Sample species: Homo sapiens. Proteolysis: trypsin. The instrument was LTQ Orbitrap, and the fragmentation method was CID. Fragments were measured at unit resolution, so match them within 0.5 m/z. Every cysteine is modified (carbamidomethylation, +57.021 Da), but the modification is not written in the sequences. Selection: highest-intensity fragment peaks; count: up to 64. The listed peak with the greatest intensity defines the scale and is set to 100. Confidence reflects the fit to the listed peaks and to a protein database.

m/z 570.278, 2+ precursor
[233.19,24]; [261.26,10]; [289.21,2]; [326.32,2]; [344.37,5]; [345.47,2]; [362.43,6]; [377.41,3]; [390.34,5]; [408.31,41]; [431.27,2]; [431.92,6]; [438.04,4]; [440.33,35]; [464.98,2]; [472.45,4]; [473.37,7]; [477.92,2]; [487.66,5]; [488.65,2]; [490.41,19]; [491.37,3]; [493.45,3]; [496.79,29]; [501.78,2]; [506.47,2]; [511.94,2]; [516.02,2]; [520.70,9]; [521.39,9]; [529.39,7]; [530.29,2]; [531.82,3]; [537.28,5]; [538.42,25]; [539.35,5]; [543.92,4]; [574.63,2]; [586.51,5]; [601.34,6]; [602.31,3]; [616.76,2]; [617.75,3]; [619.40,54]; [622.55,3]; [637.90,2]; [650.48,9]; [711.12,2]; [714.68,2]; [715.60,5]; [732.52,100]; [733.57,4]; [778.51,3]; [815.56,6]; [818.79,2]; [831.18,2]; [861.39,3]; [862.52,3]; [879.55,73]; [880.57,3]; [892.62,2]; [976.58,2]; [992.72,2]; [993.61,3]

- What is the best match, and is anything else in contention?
  FLM(ox)IEQNTK [99%]

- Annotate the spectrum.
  [(233.19, "a2"), (261.26, "b2"), (344.37, "y3-H2O"), (362.43, "y3"), (390.34, "b3-H2O"), (408.31, "b3"), (440.33, "y7^2+"), (472.45, "y4-H2O"), (473.37, "y4-NH3"), (490.41, "y4"), (491.37, "y4 iso1"), (496.79, "y8^2+"), (521.39, "b4"), (601.34, "y5-H2O"), (619.40, "y5"), (650.48, "b5"), (732.52, "y6"), (733.57, "y6 iso1"), (778.51, "b6"), (879.55, "y7"), (880.57, "y7 iso1"), (892.62, "b7"), (993.61, "b8")]